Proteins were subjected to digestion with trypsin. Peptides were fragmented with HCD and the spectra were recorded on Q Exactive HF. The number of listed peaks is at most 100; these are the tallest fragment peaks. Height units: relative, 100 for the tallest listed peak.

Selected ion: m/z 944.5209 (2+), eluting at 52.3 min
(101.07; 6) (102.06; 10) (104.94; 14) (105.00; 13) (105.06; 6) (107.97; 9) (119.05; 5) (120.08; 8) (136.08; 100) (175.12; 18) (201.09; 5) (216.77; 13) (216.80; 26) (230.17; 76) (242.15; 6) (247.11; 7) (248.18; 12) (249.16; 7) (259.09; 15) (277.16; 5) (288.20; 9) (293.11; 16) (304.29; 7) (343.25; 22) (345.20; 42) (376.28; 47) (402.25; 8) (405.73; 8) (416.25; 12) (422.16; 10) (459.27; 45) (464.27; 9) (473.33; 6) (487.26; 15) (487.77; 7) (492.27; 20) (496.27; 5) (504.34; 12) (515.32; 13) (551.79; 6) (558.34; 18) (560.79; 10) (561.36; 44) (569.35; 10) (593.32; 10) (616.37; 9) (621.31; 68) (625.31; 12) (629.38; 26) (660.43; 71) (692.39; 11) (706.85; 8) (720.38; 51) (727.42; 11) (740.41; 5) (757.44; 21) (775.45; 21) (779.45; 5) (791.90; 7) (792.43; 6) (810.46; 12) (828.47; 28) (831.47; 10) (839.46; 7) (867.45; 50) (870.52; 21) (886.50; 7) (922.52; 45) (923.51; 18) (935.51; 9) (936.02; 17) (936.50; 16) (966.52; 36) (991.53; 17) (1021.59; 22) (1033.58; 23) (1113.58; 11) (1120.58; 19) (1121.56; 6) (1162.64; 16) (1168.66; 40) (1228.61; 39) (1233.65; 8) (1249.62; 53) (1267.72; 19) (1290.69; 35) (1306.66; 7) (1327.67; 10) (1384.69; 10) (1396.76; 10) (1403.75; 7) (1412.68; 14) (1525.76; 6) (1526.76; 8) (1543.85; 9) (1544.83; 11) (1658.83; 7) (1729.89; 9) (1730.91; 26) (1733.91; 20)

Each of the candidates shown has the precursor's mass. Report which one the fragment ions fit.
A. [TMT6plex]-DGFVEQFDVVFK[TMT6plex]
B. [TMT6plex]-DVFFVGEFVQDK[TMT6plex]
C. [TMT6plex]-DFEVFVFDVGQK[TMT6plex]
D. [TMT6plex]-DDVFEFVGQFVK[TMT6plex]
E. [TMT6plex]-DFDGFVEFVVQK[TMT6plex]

(C)

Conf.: 0.99
Interpreted peaks: 376.28 [y1], 504.34 [y2], 561.36 [y3], 660.43 [y4], 775.45 [y5], 922.52 [y6], 1021.59 [y7], 1168.66 [y8], 1267.72 [y9], 1396.76 [y10], 1543.85 [y11], 345.20 [b1], 492.27 [b2], 621.31 [b3], 720.38 [b4], 867.45 [b5], 966.52 [b6], 1113.58 [b7], 1228.61 [b8], 1327.67 [b9], 1384.69 [b10], 757.44 [y5-H2O], 464.27 [a2], 593.32 [a3], 692.39 [a4], 839.46 [a5], 935.51 [precursor-H2O(2+)], 101.07 [Q immonium], 102.06 [E immonium], 120.08 [F immonium], 230.17 [whole tag], 936.02 [precursor-H2O(2+) 13C]